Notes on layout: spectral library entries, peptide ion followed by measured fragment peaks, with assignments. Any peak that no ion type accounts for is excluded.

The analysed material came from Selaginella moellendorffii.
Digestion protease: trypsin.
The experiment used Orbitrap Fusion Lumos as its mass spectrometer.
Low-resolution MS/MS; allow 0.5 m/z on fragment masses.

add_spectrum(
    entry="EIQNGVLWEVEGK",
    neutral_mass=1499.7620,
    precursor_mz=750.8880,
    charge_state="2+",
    peak_list=[(333.29, 81, "y(3)"), (432.42, 164, "y(4)"), (524.40, 211, "b(5)-H2O"), (561.50, 332, "y(5)"), (623.48, 304, "b(6)-H2O"), (630.11, 376, "y(11)++"), (641.48, 127, "b(6)"), (736.61, 267, "b(7)-H2O"), (860.68, 1000, "y(7)"), (861.70, 270, "y(7) 13C"), (922.67, 139, "b(8)-H2O"), (923.58, 80, "b(8)-H2O 13C"), (940.64, 110, "b(8)"), (959.81, 159, "y(8)"), (960.78, 67, "y(8) 13C"), (1016.78, 245, "y(9)"), (1017.82, 94, "y(9) 13C"), (1051.80, 75, "b(9)-H2O"), (1069.67, 95, "b(9)"), (1130.84, 326, "y(10)"), (1131.80, 114, "y(10) 13C"), (1151.89, 74, "b(10)-NH3"), (1152.87, 67, "b(10)-NH3 13C"), (1168.90, 99, "b(10)"), (1258.89, 67, "y(11)"), (1297.91, 94, "b(11)")]
)
Confidence: firm

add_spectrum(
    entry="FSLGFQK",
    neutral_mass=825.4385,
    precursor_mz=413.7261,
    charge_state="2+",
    peak_list=[(147.11, 22, "y(1)"), (207.18, 173, "a(2)"), (217.18, 22, "b(2)-H2O"), (235.18, 245, "b(2)"), (330.22, 131, "b(3)-H2O"), (348.27, 21, "b(3)"), (404.55, 531, "parent-H2O++"), (422.46, 22, "y(3)"), (479.38, 437, "y(4)"), (480.39, 119, "y(4) 13C"), (592.49, 1000, "y(5)"), (593.46, 385, "y(5) 13C"), (661.54, 70, "y(6)-H2O"), (679.54, 242, "y(6)")]
)
Confidence: firm

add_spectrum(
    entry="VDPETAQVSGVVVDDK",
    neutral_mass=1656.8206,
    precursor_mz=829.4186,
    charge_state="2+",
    peak_list=[(377.30, 28, "y(3)"), (575.44, 65, "y(5)"), (576.47, 11, "y(5) 13C"), (613.42, 37, "b(6)"), (614.34, 14, "b(6) 13C"), (722.69, 1000, "y(14)++"), (731.53, 64, "y(7)"), (732.56, 14, "y(7) 13C"), (741.57, 58, "b(7)"), (742.59, 15, "b(7) 13C"), (780.18, 29, "y(15)++"), (818.61, 164, "y(8)"), (819.78, 59, "y(8) 13C"), (840.64, 48, "b(8)"), (841.78, 13, "b(8) 13C"), (909.64, 21, "b(9)-H2O"), (917.68, 90, "y(9)"), (918.62, 29, "y(9) 13C"), (927.65, 30, "b(9)"), (984.71, 11, "b(10)"), (1045.75, 96, "y(10)"), (1046.69, 25, "y(10) 13C"), (1083.76, 67, "b(11)"), (1084.72, 22, "b(11) 13C"), (1116.80, 69, "y(11)"), (1117.80, 30, "y(11) 13C"), (1182.84, 69, "b(12)"), (1183.90, 23, "b(12) 13C"), (1217.85, 60, "y(12)"), (1218.88, 23, "y(12) 13C"), (1281.97, 49, "b(13)"), (1282.94, 19, "b(13) 13C")]
)
Confidence: firm